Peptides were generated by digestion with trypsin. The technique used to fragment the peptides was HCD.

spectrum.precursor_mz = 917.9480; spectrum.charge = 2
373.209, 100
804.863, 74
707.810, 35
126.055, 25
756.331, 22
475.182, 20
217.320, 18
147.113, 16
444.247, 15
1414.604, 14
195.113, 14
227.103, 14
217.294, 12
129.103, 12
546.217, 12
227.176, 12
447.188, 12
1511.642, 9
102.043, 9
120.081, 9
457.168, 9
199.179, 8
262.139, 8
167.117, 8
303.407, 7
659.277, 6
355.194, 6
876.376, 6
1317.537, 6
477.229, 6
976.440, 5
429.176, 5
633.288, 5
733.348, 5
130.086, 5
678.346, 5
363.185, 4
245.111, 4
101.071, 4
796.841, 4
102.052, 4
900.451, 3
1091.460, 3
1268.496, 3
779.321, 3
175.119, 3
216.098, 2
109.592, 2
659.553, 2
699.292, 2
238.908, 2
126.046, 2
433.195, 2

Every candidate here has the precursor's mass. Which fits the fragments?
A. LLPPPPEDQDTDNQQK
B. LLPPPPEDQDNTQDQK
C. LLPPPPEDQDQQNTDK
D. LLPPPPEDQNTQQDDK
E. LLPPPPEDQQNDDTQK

C, namely LLPPPPEDQDQQNTDK. Matching the b and y ions to the spectrum gives 12 for A, 12 for B, 15 for C, 13 for D and 11 for E.

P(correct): 0.99
Annotation:
  804.863 y14++
  707.810 y12++
  756.331 y13++
  147.113 y1
  1414.604 y12
  195.113 internal-PP
  227.103 internal-PE
  129.103 y1-H2O
  227.176 b2
  1511.642 y13
  199.179 a2
  262.139 y2
  167.117 internal-PP-CO
  659.277 y11++
  1317.537 y11
  477.229 y4
  976.440 y8
  633.288 internal-PPPPED
  733.348 y6
  130.086 y1-NH3
  363.185 y3
  245.111 y2-NH3
  101.071 imm. Q
  1091.460 y9
  216.098 internal-NT
  699.292 y12-NH3++